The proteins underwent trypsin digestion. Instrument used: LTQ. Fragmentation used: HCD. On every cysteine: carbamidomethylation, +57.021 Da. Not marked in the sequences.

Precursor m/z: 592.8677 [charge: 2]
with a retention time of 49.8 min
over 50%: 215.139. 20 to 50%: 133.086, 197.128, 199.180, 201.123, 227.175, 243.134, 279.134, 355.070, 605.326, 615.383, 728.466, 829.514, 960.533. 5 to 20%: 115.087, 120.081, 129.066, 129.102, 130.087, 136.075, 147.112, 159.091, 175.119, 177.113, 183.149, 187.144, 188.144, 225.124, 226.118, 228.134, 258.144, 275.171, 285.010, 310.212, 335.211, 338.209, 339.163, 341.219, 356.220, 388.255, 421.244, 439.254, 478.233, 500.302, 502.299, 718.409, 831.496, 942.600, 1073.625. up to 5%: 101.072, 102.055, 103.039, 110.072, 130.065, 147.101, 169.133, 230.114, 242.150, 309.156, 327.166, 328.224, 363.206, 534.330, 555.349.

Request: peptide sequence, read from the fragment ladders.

The precursor is at m/z 592.8677, its charge is 2+, and its neutral mass is 1183.721 Da.

Take water plus a proton (19.018) as the start and read the y series from the C-terminus:
y1 147.112: +128.094 = K
y2 275.171: +128.059 = Q
y3 388.255: +113.084 = L/I
y4 502.299: +114.044 = N
y5 615.383: +113.084 = L/I
y6 728.466: +113.083 = L/I
y7 829.514: +101.048 = T
y8 942.600: +113.086 = L/I
End of the y ladder to MH+: 242.13 = a gap that could be E + L/I, or K + N

b series, reading in from the N-terminus, initial value a proton (1.007):
b2 243.134: +242.127 = a gap that could be E + L/I, or K + N
b3 356.220: +113.086 = L/I

Reading, N- to C-terminus: [242.127]LTLLNLQK (unresolved stretches are given as masses). L = Leu or Ile.

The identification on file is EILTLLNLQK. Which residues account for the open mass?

242.127 Da is EI, whose residues add up to 242.127.
The whole peptide comes to 1183.718 Da, against 1183.721 measured.

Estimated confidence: high
Ions assigned: 147.11 (y1) | 275.17 (y2) | 388.26 (y3) | 502.30 (y4) | 615.38 (y5) | 728.47 (y6) | 829.51 (y7) | 942.60 (y8) | 243.13 (b2) | 356.22 (b3) | 129.10 (y1-H2O) | 130.09 (y1-NH3) | 258.14 (y2-NH3) | 225.12 (b2-H2O) | 338.21 (b3-H2O) | 439.25 (b4-H2O) | 102.06 (a1) | 215.14 (a2) | 328.22 (a3) | 341.22 (LLN internal) | 101.07 (immonium Q)